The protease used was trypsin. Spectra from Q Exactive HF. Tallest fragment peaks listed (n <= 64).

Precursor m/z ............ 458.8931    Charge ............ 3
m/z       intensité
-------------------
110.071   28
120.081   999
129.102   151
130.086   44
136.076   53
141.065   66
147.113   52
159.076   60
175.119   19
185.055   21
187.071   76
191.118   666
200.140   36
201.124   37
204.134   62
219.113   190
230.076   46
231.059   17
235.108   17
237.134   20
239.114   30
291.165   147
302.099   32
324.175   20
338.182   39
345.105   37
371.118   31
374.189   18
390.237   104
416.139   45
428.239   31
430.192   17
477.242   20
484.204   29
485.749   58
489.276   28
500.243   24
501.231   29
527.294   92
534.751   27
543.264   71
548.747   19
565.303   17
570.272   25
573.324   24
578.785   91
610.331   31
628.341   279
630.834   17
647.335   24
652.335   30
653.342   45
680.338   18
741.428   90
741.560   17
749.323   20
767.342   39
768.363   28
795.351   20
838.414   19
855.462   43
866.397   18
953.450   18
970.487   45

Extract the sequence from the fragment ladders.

Precursor m/z = 458.8931, charge = 3+, neutral mass = 1373.657 Da.

y series, reading in from the C-terminus, initial value water plus a proton (19.018):
y1 147.113: +128.095 = K
y2 204.134: +57.021 = G
y3 291.165: +87.031 = S
y4 390.237: +99.072 = V
y5 527.294: +137.057 = H
y6 628.341: +101.047 = T
y7 741.428: +113.087 = L/I
y8 855.462: +114.034 = N
y9 970.487: +115.025 = D
From the final y ion to the whole peptide (MH+): 404.18 = a gap (residues unknown)

Together the steps give [404.18 Da]DNLTHVSGK, with each open stretch written as its mass. I and L are not distinguished.

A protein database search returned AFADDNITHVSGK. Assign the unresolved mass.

- AFAD: calculated 404.170, observed 404.18
Peptide mass: 1373.658 Da (calculated).

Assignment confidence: 0.99
Fragment ions:
147.113 y1
204.134 y2
291.165 y3
390.237 y4
527.294 y5
628.341 y6
741.428 y7
855.462 y8
428.239 y8++
970.487 y9
485.749 y9++
543.264 y10++
578.785 y11++
219.113 b2
129.102 y1-H2O
130.086 y1-NH3
610.331 y6-H2O
477.242 y9-NH3++
534.751 y10-NH3++
570.272 y11-NH3++
191.118 a2
159.076 AD-CO internal
187.071 AD internal
230.076 DN internal
231.059 DD internal
237.134 HV internal
239.114 TH internal
302.099 ADD internal
338.182 THV internal
345.105 DDN internal
416.139 ADDN internal
110.071 imm(H)
120.081 imm(F)